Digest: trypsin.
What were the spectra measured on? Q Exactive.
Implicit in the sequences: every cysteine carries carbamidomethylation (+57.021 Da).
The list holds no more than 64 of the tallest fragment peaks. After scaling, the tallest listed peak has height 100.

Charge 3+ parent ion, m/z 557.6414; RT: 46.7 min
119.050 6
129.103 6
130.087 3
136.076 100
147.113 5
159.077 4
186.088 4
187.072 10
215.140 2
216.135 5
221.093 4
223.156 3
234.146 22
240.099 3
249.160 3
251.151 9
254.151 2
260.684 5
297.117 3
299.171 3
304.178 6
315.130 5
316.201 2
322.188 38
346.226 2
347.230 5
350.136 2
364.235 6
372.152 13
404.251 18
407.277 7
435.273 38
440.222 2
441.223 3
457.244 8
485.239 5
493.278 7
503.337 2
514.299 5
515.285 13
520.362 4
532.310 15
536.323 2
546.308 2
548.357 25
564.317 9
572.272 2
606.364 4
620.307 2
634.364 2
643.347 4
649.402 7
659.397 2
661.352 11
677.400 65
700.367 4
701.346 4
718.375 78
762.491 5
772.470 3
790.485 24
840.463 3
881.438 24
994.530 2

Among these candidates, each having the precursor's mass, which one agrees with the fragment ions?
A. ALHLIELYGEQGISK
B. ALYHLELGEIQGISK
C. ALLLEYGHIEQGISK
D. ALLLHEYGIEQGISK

(A)

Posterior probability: 99%
Peak labels: Y immonium = 136.076 | y7 = 718.375 | b6 = 677.400 | b3 = 322.188 | b4 = 435.273 | b5 = 548.357 | b7 = 790.485 | y8 = 881.438 | y2 = 234.146 | y4 = 404.251 | y5 = 532.310 | y5-NH3 = 515.285 | int(GEQG) = 372.152 | y6 = 661.352 | int(GE) = 187.072 | int(LH) = 251.151 | a6 = 649.402 | a4 = 407.277 | int(HLIE) = 493.278 | y1-H2O = 129.103 | int(LHL) = 364.235 | b3-H2O = 304.178 | int(GEQ) = 315.130 | y5-H2O = 514.299 | a7 = 762.491 | y3 = 347.230 | y1 = 147.113 | y2-H2O = 216.135 | a5 = 520.362 | int(QG) = 186.088 | int(GE-CO) = 159.077 | y7-H2O = 700.367 | y7-NH3 = 701.346 | int(YG) = 221.093 | y6-H2O = 643.347 | int(GEQ-H2O) = 297.117 | y1-NH3 = 130.087 | int(QGI) = 299.171 | int(LH-CO) = 223.156 | b7-H2O = 772.470 | y8^2 = 441.223 | y9 = 994.530 | int(YGE) = 350.136